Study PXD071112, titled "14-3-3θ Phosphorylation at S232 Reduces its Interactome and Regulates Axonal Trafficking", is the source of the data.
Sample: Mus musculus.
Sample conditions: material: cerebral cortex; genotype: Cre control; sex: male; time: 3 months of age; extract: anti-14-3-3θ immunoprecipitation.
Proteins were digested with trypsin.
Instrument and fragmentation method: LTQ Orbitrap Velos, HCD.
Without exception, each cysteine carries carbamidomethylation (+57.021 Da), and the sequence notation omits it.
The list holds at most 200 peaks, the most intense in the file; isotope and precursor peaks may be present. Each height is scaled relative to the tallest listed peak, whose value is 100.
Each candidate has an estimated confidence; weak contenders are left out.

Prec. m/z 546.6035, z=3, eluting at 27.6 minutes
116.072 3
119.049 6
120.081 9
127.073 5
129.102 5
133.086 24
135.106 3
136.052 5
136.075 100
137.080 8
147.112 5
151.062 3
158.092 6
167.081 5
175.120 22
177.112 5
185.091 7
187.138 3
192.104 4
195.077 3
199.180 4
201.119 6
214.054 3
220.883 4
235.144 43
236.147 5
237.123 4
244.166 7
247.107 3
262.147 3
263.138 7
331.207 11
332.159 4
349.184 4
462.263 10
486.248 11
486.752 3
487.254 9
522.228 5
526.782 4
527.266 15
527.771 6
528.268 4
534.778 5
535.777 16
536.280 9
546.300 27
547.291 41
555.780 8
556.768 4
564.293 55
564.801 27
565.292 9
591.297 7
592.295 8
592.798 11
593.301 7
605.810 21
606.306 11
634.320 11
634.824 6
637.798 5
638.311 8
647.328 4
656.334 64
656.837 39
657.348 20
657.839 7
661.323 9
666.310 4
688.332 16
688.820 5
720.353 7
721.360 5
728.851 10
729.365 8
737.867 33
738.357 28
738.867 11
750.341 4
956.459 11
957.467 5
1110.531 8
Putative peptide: VYTM(+15.99)GPPREELSSR
Probability correct: 0.99
Modified residues: oxidation on M4 | Chemical formula: C69H112N20O24S | Monoisotopic mass: 1636.7879 Da | Explained intensity: 53% | Backbone bonds with an ion: 10 of 13
Fragment annotation: 136.08 Imm-Y; 137.08 Imm-Y 13C; 158.09 y1-NH3; 175.12 y1; 235.14 a2; 236.15 a2 13C; 262.15 y2; 263.14 b2; 332.16 y3-NH3; 349.18 y3; 462.26 y4; 526.78 y9-H2O++; 527.27 y9-NH3++; 527.77 y9-NH3++ 13C; 528.27 y9-NH3++ 13C2; 535.78 y9++; 536.28 y9++ 13C; 555.78 y10-NH3++; 564.29 y10++; 591.30 y5; 605.81 y11-CH4SO++; 606.31 y11-CH4SO++ 13C; 637.80 y11++; 656.33 y12-CH4SO++; 656.84 y12-CH4SO++ 13C; 688.33 y12++; 688.82 b12++; 720.35 y6; 721.36 y6 13C; 956.46 y8-NH3; 957.47 y8-NH3 13C; 1110.53 y10-NH3